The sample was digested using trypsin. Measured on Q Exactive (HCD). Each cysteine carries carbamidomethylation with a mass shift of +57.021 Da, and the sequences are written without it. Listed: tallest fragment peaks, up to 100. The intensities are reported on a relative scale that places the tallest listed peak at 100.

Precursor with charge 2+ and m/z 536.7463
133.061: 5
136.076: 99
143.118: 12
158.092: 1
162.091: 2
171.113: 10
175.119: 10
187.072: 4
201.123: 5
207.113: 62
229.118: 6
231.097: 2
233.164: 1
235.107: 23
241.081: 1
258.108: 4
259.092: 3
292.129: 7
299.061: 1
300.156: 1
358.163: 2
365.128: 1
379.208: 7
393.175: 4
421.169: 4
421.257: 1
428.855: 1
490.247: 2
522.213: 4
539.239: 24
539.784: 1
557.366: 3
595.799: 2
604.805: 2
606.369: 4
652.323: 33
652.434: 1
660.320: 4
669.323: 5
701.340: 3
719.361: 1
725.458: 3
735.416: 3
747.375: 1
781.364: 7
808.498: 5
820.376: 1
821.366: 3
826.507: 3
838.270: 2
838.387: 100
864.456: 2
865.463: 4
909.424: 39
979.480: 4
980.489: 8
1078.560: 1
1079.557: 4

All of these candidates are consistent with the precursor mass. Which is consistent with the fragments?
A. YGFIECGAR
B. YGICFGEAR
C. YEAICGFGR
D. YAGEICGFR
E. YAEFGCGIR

D; YAGEICGFR.

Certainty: confident, 99%
Matched peaks:
136.076 → Imm-Y
158.092 → y1-17
175.119 → y1
187.072 → int GE
207.113 → a2
235.107 → b2
258.108 → int AGE
292.129 → b3
300.156 → int GEI
365.128 → int CGF
379.208 → y3
393.175 → a4
421.169 → b4
522.213 → y4-17
539.239 → y4
652.323 → y5
781.364 → y6
820.376 → y7-18
821.366 → y7-17
838.387 → y7
909.424 → y8